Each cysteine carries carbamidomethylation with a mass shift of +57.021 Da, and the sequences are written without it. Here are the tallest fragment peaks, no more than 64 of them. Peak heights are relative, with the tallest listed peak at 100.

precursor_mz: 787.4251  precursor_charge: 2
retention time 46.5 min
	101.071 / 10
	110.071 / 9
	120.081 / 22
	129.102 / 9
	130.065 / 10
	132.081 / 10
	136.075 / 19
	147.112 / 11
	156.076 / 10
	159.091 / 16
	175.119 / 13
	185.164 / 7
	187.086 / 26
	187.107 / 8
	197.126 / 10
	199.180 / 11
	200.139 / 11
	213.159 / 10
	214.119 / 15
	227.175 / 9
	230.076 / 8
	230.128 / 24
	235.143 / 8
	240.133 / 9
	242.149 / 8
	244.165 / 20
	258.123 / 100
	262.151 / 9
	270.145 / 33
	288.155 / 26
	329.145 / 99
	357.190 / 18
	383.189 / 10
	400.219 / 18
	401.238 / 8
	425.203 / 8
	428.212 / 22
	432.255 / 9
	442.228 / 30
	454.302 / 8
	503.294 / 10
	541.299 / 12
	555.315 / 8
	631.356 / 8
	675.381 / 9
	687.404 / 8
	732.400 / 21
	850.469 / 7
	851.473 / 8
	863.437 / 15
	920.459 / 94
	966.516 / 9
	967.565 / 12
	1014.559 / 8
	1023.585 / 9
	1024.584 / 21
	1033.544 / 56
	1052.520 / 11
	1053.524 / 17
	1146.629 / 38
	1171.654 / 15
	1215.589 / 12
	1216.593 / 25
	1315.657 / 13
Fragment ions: 329.15 b3, 920.46 y9, 1033.54 y10, 1146.63 y11, 442.23 internal-NDVL, 428.21 b4, 732.40 y7, 400.22 a4, 214.12 b2, 863.44 y8, 175.12 y1, 541.30 b5, 101.07 Imm-Q, 503.29 y5, 432.26 y4, 262.15 y2, 242.15 internal-AGL, 631.36 y6
Peptide: VNDVLLGMTQAGLSR
Assignment confidence: confident
Matched intensity: 42%; Cleavages seen: 12 of 14; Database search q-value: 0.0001; Neutral mass: 1572.836 Da; Order taken from the database: V1-N2, G12-L13
Likely also present: AWVYSDYGGVDVLK/2 at m/z 786.39, with 147.11 y1, 258.12 b2, 357.19 b3, 687.40 y7, 850.47 y8, 1052.52 y10, 1215.59 y11

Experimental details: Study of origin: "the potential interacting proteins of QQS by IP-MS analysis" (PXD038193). The sample was obtained from Arabidopsis thaliana. Experimental condition: material: anthers; time: flower stage 12-15; genotype: QQS overexpression (35S:QQS-Flag); extract: anti-FLAG immunoprecipitation. Cleaved with trypsin. The measurements used LTQ as the mass spectrometer and HCD for fragmentation.